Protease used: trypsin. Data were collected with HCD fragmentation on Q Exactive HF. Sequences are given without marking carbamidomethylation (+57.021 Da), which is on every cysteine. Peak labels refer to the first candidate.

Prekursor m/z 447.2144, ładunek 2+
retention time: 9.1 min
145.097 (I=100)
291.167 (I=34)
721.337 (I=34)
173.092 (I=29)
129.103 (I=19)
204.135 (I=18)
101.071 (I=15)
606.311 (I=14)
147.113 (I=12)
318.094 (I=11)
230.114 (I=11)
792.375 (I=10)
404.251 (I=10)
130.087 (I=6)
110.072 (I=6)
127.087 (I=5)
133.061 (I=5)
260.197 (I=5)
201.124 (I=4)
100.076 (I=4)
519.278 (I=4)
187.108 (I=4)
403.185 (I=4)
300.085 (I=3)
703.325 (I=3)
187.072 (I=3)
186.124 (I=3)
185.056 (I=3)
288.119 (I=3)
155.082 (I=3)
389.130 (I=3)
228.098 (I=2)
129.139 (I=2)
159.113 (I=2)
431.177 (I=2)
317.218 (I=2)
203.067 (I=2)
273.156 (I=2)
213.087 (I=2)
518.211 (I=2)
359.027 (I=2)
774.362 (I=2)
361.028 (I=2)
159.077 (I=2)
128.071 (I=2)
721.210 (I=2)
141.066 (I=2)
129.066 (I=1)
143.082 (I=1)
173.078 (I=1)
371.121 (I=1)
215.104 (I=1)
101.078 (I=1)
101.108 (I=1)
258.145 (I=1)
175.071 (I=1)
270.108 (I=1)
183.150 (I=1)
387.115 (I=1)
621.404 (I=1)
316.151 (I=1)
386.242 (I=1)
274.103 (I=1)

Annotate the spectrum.
147.113 is y1 +K, 204.135 is y2 +G, 291.167 is y3 +S, 404.251 is y4 +I, 519.278 is y5 +D, 606.311 is y6 +S, 721.337 is y7 +D, 792.375 is y8 +A, 173.092 is b2 +TA, 288.119 is b3 +D, 129.103 is y1-H2O, 130.087 is y1-NH3, 186.124 is y2-H2O, 187.108 is y2-NH3, 273.156 is y3-H2O, 386.242 is y4-H2O, 703.325 is y7-H2O, 774.362 is y8-H2O, 155.082 is b2-H2O, 270.108 is b3-H2O, 145.097 is a2, 159.077 is internal-AD-CO, 175.071 is internal-DS-CO, 185.056 is internal-DS-H2O, 187.072 is internal-AD, 201.124 is internal-IS, 203.067 is internal-DS, 258.145 is internal-ISG, 274.103 is internal-ADS, 300.085 is internal-DSD-H2O, 316.151 is internal-SDI, 318.094 is internal-DSD, 389.130 is internal-ADSD, 403.185 is internal-SDIS, 431.177 is internal-DSDI, 101.108 is imm. K

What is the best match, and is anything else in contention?
1) TADSDISGK | 99%

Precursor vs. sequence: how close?
The computed m/z is 447.2142; the error is therefore +0.5 ppm.

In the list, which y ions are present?
y1, y2, y3, y4, y5, y6, y7 and y8.

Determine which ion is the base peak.
The identity of the m/z 145.097 peak is a2: the first 2 residues (TA), charge 1+, minus CO.

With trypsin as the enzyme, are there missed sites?
Missed sites: 0.